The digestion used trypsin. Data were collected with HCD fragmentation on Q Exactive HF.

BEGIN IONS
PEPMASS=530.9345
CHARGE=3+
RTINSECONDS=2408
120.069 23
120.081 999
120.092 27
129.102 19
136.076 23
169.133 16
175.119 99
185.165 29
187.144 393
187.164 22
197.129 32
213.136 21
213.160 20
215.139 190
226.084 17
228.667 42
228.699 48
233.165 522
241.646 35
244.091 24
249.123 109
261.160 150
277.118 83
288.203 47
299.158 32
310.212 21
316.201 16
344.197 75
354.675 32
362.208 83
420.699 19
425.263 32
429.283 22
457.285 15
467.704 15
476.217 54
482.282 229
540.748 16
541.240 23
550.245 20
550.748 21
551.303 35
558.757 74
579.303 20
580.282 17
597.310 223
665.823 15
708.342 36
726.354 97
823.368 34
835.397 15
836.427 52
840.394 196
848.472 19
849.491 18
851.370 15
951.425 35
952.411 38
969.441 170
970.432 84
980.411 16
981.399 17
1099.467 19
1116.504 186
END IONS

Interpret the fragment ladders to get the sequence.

Precursor record: m/z 530.9345 | charge 3+ | neutral mass 1589.782 Da.

The y series is read from the C-terminus and starts from water plus a proton (19.018):
y1 175.119: +156.101 = R
y2 288.203: +113.084 = L/I
y3 425.263: +137.060 = H
y4 482.282: +57.019 = G
y5 597.310: +115.028 = tentatively D
y6 726.354: +129.044 = E
y7 840.394: +114.040 = N
y8 969.441: +129.047 = E
y9 1116.504: +147.063 = F
Delta mass, final y ion to intact peptide (MH+): 474.28 = residues not identified by this step

The b-ion series, read from the N-terminus, with a start of 1.007 (one proton):
b2 261.160: +260.153 = a mass that would fit F + L/I
b3 362.208: +101.048 = T

b 362.208 plus y 1116.504 differs from the neutral mass plus two protons by 113.08 = L/I

From these steps alone: [gap 260.153]TLFENE[gap 115.028]GHLR. Leu and Ile weigh the same, so both are written L.

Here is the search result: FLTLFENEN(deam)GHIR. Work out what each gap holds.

Gap 260.153 -> FL (260.152)
Gap 115.028 -> N(deam) (115.027)
The whole peptide comes to 1589.784 Da, against 1589.782 measured.

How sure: high
Ions assigned: 120.081 (imm(F)), 175.119 (y1), 187.144 (int(LT-CO)), 197.129 (int(LT-H2O)), 213.136 (y3++), 215.139 (int(LT)), 226.084 (int(EN-H2O)), 233.165 (a2), 241.646 (y4++), 244.091 (int(EN)), 249.123 (int(FE-CO)), 261.160 (b2), 277.118 (int(FE)), 288.203 (y2), 299.158 (y5++), 344.197 (b3-H2O), 354.675 (y6-H2O++), 362.208 (b3), 420.699 (y7++), 425.263 (y3), 457.285 (b4-H2O), 476.217 (y8-H2O++), 482.282 (y4), 550.245 (y9-NH3++), 550.748 (y9-NH3++ isotope), 558.757 (y9++), 580.282 (y5-NH3), 597.310 (y5), 665.823 (y11++), 708.342 (y6-H2O), 726.354 (y6), 823.368 (y7-NH3), 840.394 (y7), 951.425 (y8-H2O), 952.411 (y8-NH3), 969.441 (y8), 1099.467 (y9-NH3), 1116.504 (y9)